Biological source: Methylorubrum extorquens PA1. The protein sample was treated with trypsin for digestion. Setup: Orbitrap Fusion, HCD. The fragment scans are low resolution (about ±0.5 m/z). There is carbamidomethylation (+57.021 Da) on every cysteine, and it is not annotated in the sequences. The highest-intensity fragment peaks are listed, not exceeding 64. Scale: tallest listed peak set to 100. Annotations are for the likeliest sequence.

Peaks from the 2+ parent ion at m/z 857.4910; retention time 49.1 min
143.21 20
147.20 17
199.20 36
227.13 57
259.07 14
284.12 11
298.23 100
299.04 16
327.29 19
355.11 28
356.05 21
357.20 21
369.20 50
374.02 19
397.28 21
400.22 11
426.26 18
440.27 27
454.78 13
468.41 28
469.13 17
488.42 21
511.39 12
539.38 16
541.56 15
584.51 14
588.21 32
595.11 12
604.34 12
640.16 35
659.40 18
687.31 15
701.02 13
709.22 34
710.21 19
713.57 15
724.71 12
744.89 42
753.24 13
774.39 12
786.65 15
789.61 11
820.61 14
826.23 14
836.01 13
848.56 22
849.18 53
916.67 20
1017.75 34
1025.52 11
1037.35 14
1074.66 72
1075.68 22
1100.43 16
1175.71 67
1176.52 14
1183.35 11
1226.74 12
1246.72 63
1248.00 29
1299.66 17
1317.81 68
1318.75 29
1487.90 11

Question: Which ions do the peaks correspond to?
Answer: 147.20 -> y(1)+, 488.42 -> y(5)+, 916.67 -> y(9)+, 1017.75 -> y(10)+, 1074.66 -> y(11)+, 1175.71 -> y(12)+, 588.21 -> y(12)++, 1246.72 -> y(13)+, 1317.81 -> y(14)+, 659.40 -> y(14)++, 709.22 -> y(15)++, 1487.90 -> y(16)+, 744.89 -> y(16)++, 227.13 -> b(2)+, 298.23 -> b(3)+, 397.28 -> b(4)+, 468.41 -> b(5)+, 539.38 -> b(6)+, 1226.74 -> b(13)+, 713.57 -> b(15)++, 199.20 -> a(2)+, 511.39 -> a(6)+, 848.56 -> precursor-H2O++, 1075.68 -> y(11)+ isotope, 1176.52 -> y(12)+ isotope, 1318.75 -> y(14)+ isotope

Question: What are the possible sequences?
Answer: LIAVAATGTDVVDKAAAK
Reliability: firm, 99%
Other contenders: -

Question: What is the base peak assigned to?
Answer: The peak at m/z 298.23 comes from b(3)+, that is, the first 3 residues (LIA), charge 1+.

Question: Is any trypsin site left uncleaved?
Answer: The chain stayed uncut after K14, which makes 1.

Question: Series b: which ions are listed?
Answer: b2, b3, b4, b5, b6, b13 and b15.

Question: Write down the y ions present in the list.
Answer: y1, y5, y9, y10, y11, y12, y13, y14, y15 and y16.